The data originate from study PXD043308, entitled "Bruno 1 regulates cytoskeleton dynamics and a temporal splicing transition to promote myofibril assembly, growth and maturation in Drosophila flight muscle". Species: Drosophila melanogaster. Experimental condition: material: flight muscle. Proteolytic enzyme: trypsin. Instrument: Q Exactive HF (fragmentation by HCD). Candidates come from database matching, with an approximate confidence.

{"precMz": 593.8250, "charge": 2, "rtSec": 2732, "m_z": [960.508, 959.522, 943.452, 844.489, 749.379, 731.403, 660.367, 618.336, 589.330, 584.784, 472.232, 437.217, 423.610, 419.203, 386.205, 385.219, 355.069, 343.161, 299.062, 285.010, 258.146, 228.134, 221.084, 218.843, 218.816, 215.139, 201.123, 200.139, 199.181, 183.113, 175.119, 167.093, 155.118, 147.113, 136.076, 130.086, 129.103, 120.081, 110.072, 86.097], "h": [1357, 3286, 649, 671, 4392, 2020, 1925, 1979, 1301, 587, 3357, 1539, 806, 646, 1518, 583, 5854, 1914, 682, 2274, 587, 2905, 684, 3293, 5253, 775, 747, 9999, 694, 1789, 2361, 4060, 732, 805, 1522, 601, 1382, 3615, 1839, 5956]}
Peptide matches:
#1 NIDLAASVQQK (0.99)
PTMs: none
Molecular formula: C50H87N15O18
Mass error: +0.1 ppm
Bond coverage: 6 of 10
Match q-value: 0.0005
Protein's organism: Drosophila melanogaster
Peaks accounted for: y(1) (147.113), y(5) (589.330), y(6) (660.367), y(7) (731.403), y(8) (844.489), y(9) (959.522), b(2) (228.134), b(3) (343.161), y(1)-18 (129.103), y(1)-17 (130.086), y(2)-17 (258.146), y(3)-18 (385.219), y(3)-17 (386.205), a(2) (200.139), imm. L/I (86.097)